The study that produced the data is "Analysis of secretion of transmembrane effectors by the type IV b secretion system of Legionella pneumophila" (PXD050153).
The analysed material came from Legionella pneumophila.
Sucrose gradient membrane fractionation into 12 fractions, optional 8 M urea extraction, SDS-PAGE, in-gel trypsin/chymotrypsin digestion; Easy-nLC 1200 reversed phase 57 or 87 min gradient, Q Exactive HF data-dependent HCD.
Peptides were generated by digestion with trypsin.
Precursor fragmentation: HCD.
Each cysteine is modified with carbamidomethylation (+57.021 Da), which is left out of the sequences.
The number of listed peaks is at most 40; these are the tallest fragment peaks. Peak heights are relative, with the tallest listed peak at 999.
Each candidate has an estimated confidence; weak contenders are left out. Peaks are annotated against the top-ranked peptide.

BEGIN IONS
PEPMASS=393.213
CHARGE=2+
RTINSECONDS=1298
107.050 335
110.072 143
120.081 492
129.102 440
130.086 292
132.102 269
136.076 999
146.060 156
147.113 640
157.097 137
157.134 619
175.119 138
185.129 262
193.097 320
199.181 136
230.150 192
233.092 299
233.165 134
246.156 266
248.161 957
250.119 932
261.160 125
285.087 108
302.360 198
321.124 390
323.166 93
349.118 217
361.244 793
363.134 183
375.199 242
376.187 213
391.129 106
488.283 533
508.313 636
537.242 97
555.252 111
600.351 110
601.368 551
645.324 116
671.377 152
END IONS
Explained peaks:
y1 132.102
y7 671.377
b6 555.252
b6-H2O 537.242
Matches:
  NPGATNVL | 0.75